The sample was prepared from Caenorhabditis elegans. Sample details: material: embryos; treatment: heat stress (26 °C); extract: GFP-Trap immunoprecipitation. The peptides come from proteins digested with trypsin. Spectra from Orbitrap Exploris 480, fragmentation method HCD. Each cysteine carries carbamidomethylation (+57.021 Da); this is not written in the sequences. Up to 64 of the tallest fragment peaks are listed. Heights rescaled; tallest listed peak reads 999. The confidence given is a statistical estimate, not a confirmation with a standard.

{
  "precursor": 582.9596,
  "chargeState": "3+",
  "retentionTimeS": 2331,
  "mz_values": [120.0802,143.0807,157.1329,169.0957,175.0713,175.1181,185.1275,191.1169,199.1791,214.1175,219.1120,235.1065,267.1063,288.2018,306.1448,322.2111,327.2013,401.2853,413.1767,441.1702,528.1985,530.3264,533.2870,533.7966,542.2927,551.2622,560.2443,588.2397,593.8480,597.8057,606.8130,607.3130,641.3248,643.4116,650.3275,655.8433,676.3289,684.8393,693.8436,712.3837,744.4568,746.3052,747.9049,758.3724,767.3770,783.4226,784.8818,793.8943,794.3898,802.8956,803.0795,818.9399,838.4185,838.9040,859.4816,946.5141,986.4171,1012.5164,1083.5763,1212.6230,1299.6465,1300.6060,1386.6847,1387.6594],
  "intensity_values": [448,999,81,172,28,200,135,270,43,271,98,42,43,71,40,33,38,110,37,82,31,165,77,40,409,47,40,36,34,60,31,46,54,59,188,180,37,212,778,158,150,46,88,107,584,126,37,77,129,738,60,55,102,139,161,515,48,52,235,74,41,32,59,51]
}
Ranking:
- AAAFSSEHSDTIELLR | 99%
PTMs: none
Theoretical neutral mass: 1745.8584 Da
Intensity explained: 81%
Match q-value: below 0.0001
Protein: Ectopic P granules protein 2 (epg-2, Q95XR4)
Residues: 347-362
Taxon: Caenorhabditis elegans
Observed mass: 1745.857 Da
Stretches of unproven order: none
Fragment annotation: 175.1181 y1 | 288.2018 y2 | 401.2853 y3 | 530.3264 y4 | 643.4116 y5 | 322.2111 y5^2+ | 744.4568 y6 | 859.4816 y7 | 946.5141 y8 | 1083.5763 y9 | 542.2927 y9^2+ | 1212.6230 y10 | 606.8130 y10^2+ | 1299.6465 y11 | 650.3275 y11^2+ | 1386.6847 y12 | 693.8436 y12^2+ | 767.3770 y13^2+ | 802.8956 y14^2+ | 838.4185 y15^2+ | 143.0807 b2 | 214.1175 b3 | 533.2870 y9-18^2+ | 597.8057 y10-18^2+ | 641.3248 y11-18^2+ | 684.8393 y12-18^2+ | 758.3724 y13-18^2+ | 793.8943 y14-18^2+ | 794.3898 y14-17^2+ | 175.0713 internal-SS | 191.1169 internal-AF-28 | 219.1120 internal-AF | 235.1065 internal-FS | 267.1063 internal-EH | 306.1448 internal-AFS | 441.1702 internal-SSEH | 120.0802 imm. F | 607.3130 y10^2+ M+1